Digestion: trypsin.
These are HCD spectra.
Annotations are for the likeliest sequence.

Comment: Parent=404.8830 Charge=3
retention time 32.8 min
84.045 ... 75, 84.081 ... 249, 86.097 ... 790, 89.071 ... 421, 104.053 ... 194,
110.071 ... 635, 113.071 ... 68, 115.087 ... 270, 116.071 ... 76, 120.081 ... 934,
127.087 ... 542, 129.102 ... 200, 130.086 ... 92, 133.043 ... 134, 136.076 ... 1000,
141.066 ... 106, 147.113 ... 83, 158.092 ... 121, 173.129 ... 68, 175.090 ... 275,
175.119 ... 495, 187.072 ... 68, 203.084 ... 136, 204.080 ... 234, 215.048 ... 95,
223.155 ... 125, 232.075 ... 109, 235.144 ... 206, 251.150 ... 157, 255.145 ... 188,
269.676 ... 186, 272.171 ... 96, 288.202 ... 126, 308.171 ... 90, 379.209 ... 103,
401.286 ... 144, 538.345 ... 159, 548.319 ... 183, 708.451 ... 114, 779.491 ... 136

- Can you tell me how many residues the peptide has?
  Residue count: 11.

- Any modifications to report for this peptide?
  Yes, the following: carbamidomethylation on C2.

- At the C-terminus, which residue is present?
  R, arginine.

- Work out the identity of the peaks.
  175.119,y1
288.202,y2
401.286,y3
538.345,y4
269.676,y4²⁺
708.451,y6
779.491,y7
232.075,b2
158.092,y1-NH3
204.080,a2
308.171,internal GLH
379.209,internal AGLH
86.097,imm(L/I)
104.053,imm(M)
110.071,imm(H)
133.043,imm(C(cam))

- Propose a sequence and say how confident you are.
  AC(+57.02)AMAGLHILR
P(correct): 99%

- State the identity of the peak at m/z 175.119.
  At m/z 175.119: y1, corresponding to the last residue (R), charge 1+.

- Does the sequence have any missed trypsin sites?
  None were missed.